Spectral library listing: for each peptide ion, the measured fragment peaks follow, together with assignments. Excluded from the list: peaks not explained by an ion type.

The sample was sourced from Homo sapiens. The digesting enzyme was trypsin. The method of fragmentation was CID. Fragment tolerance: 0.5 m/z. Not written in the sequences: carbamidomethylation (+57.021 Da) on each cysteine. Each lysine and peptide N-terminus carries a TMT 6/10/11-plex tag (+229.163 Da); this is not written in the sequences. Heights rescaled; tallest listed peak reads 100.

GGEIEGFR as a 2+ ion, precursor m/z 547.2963
175.21 10 y1
287.23 4 b1
305.21 4 y2-NH3
344.23 10 b2
362.25 9 y3-NH3
379.26 83 y3
380.27 12 y3 isotope
445.27 9 a3
473.27 40 b3
474.43 10 b3 isotope
491.28 5 y4-NH3
538.51 45 precursor-H2O 2+
586.34 26 b4
587.23 6 b4 isotope
621.44 29 y5
622.40 8 y5 isotope
687.39 18 a5
715.35 100 b5
716.38 28 b5 isotope
772.39 36 b6
773.35 17 b6 isotope
891.49 9 a7
919.44 23 b7
920.42 9 b7 isotope
ID confidence: near certain, 99%